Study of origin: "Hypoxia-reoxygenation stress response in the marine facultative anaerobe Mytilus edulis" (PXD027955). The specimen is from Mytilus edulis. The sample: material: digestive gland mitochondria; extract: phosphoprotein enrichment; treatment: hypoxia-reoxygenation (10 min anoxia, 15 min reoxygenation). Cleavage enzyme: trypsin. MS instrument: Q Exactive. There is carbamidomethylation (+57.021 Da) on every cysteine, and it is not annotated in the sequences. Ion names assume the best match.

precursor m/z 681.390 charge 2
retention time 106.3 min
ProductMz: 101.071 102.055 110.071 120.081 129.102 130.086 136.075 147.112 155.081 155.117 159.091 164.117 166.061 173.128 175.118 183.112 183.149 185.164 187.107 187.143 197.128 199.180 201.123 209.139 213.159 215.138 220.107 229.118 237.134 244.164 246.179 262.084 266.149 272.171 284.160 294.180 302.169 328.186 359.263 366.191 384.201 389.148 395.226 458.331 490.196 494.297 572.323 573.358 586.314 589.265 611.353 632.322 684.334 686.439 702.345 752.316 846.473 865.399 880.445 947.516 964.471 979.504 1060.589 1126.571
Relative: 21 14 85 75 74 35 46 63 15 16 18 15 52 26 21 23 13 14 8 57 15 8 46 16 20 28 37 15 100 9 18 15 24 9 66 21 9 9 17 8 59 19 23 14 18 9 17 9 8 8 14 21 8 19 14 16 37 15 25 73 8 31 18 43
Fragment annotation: 147.112: y1 +K, 246.179: y2 +V, 359.263: y3 +L, 458.331: y4 +V, 573.358: y5 +D, 686.439: y6 +L, 846.473: y7 +C, 947.516: y8 +T, 1060.589: y9 +L, 201.123: b2 +LS, 302.169: b3 +T, 129.102: y1-H2O, 130.086: y1-NH3, 572.323: y10-H2O++, 183.112: b2-H2O, 284.160: b3-H2O, 173.128: a2, 328.186: int(LDV), 389.148: int(CLD), 490.196: int(TCLD)
Best candidate: LSTLTCLDVLVK
How sure: 0.99
PTMs: only the fixed ones
Molecular formula: C60H108N14O19S
Share of listed intensity explained: 36%
Bond coverage: 10 of 11
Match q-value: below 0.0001
From protein: CAND1 (MEDL_44298, A0A8S3TDR3)
Location: 665-676
Precursor neutral mass: 1360.765 Da
Stretches of unproven order: L1-S2